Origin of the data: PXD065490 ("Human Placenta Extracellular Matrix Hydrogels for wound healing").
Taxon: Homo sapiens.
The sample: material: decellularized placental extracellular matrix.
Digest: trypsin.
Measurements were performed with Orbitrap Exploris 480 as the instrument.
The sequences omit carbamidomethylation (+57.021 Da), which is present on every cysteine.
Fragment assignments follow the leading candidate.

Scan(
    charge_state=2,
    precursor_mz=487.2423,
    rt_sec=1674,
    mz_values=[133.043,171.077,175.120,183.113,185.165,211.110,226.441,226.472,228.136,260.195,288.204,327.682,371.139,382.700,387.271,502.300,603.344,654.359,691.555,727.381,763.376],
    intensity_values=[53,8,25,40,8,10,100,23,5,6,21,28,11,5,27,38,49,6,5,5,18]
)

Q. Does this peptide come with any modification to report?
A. Yes. The peptide carries the following: cyclisation to pyroglutamate on the N-terminus.

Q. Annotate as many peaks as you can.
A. 175.12 [y1 +R], 288.20 [y2 +I], 387.27 [y3 +V], 502.30 [y4 +D], 603.34 [y5 +T], 763.38 [y6 +C], 211.11 [b2 +(pyro)-QV], 371.14 [b3 +C], 183.11 [a2], 133.04 [imm. C(cam)]

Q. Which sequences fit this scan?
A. (pyro)-QVCTDVIR
ID confidence: confident
Competing matches: n/a

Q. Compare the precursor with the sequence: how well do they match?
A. Expected m/z 487.2422; deviation +0.2 ppm.

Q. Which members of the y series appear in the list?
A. y1, y2, y3, y4, y5 and y6.

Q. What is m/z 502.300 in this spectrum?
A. m/z 502.300 is identified as y4, representing the last 4 residues (DVIR), charge 1+.

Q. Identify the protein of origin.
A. Collagen alpha-1(XXI) chain (COL21A1, Q96P44), residues 795 to 802.